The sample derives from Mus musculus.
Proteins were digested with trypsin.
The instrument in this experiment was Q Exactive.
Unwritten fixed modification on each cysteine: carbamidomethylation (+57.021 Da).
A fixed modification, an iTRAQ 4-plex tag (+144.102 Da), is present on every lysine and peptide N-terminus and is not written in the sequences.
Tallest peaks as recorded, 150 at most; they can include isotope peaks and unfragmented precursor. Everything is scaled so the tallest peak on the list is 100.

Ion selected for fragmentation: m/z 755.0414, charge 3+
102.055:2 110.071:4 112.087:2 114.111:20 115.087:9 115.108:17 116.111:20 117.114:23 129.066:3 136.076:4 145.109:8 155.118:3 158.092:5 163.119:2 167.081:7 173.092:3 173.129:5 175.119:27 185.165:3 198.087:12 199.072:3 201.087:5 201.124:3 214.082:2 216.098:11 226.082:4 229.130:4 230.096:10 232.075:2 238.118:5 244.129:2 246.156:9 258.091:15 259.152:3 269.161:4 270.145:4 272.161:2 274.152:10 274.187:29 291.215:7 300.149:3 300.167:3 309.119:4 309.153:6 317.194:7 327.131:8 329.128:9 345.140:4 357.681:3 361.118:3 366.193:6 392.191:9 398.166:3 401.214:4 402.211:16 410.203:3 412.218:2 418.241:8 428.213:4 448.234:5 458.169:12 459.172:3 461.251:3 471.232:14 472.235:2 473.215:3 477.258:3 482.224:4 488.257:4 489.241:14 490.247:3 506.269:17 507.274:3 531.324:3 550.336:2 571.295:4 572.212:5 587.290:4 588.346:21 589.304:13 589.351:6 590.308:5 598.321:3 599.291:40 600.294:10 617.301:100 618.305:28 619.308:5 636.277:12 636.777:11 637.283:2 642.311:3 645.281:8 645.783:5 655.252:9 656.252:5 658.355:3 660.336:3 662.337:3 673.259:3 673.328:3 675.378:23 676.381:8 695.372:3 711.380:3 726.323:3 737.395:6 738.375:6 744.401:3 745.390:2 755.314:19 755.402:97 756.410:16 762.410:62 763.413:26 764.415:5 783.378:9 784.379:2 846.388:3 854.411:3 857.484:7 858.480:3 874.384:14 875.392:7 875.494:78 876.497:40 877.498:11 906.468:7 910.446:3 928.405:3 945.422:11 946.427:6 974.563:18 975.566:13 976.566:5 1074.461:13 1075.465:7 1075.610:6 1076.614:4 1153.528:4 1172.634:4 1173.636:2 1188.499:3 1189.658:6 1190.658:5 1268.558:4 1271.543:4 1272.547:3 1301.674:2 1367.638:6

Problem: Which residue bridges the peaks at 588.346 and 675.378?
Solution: The observed gap, 87.032, agrees with the residue mass of serine (S), 87.032.

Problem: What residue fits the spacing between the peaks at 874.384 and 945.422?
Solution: They sit 71.038 apart, and that matches alanine (A) (residue mass 71.037).

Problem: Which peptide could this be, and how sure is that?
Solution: EQSQPCAENTVLSSGLTAAR, 0.99

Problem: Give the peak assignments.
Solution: immonium E = 102.055, immonium R-NH3 = 112.087, tag reporter = 114.111, tag reporter = 115.108, tag reporter = 116.111, tag reporter = 117.114, cleaved tag = 145.109, y1-NH3 = 158.092, int TA = 173.092, int TV-CO = 173.129, y1 = 175.119, int QS-H2O = 198.087, int AE = 201.087, int TV = 201.124, int QS = 216.098, y2-NH3 = 229.130, int PC-CO = 230.096, int CA = 232.075, int TAA = 244.129, y2 = 246.156, int PC = 258.091, int GLT = 272.161, b1 = 274.152, y3-NH3 = 300.167, y3 = 317.194, int ENT-H2O = 327.131, int PCA = 329.128, int ENT = 345.140, int CAE = 361.118, y4-NH3 = 401.214, b2 = 402.211, y4 = 418.241, int PCAE = 458.169, int PCAE M+1 = 459.172, a3 = 461.251, b3-H2O = 471.232, b3-H2O M+1 = 472.235, b3 = 489.241, b3 M+1 = 490.247, y5 = 531.324, int PCAEN = 572.212, y6 = 588.346, a4 = 589.304, y6 M+1 = 589.351, a4 M+1 = 590.308, b4-H2O = 599.291, b4-H2O M+1 = 600.294, b4 = 617.301, b4 M+1 = 618.305, b4 M+2 = 619.308, y7-NH3 = 658.355, int PCAENT = 673.259, y7 = 675.378, y7 M+1 = 676.381, y14^2 = 695.372, y8-H2O = 744.401, y8-NH3 = 745.390, y8 = 762.410, y8 M+1 = 763.413, y8 M+2 = 764.415, a6 = 846.388, y9-H2O = 857.484, y9-H2O M+1 = 858.480, b6 = 874.384, b6 M+1 = 875.392, y9 = 875.494, y9 M+1 = 876.497, y9 M+2 = 877.498, b7 = 945.422, b7 M+1 = 946.427, y10 = 974.563, y10 M+1 = 975.566, y10 M+2 = 976.566, b8 = 1074.461, b8 M+1 = 1075.465, y11 = 1075.610, y11 M+1 = 1076.614, y12-NH3 = 1172.634, y12-NH3 M+1 = 1173.636, b9 = 1188.499, y12 = 1189.658, y12 M+1 = 1190.658, b10-H2O = 1271.543, b10-H2O M+1 = 1272.547, y13-NH3 = 1301.674

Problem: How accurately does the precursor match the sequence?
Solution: Error -0.4 ppm vs. calculated m/z 755.0417.

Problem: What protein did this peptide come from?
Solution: Casein kinase II subunit alpha' (Csnk2a2, O54833), residues 331 to 350; number of other genes with the same peptide: 1.